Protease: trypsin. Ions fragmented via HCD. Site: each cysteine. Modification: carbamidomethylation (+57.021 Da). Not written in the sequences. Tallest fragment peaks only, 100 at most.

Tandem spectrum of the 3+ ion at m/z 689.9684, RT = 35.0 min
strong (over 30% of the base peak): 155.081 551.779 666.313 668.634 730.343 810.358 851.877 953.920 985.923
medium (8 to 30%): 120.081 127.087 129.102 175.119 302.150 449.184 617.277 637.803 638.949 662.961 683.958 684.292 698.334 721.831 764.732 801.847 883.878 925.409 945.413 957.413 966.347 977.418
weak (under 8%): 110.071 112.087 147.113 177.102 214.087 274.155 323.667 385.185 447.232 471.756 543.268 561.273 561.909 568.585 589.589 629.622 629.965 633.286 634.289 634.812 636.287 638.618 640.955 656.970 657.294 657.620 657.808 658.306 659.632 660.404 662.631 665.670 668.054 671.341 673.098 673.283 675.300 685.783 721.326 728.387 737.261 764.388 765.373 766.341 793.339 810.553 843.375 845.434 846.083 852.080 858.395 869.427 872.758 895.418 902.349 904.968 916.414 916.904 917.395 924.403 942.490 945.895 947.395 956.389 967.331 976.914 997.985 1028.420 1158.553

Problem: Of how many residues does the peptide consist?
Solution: Length: 19 residues.

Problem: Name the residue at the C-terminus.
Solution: R (arginine).

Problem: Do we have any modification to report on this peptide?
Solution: Yes, it is modified: oxidation on M4.

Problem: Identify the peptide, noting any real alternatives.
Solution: PGFM(+15.99)CQGGDFTRHNGTGGR (prob. 99%)

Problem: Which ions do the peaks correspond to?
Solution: {"110.071": "imm H", "112.087": "imm R-NH3", "120.081": "imm F", "127.087": "a2+", "155.081": "b2+", "175.119": "y1+", "274.155": "a3+", "302.150": "b3+", "385.185": "b4-CH4SO+", "447.232": "y5+", "449.184": "b4+", "543.268": "y6-H2O+", "551.779": "y10++", "561.273": "y6+", "589.589": "y16+++", "637.803": "y12++", "657.620": "y18+++", "657.808": "y13-NH3++", "658.306": "y13-NH3++ iso1", "666.313": "y13++", "668.634": "parent-CH4SO+++", "683.958": "parent-H2O+++", "684.292": "parent-NH3+++", "685.783": "b12++", "698.334": "y7+", "721.831": "y14-NH3++", "730.343": "y14++", "801.847": "y15-NH3++", "810.358": "y15++", "851.877": "y16-CH4SO++", "883.878": "y16++", "902.349": "b9-CH4SO+", "925.409": "y17-CH4SO++", "947.395": "b18++", "953.920": "y18-CH4SO++", "957.413": "y17++", "966.347": "b9+", "976.914": "y18-H2O++", "977.418": "y18-NH3++", "985.923": "y18++"}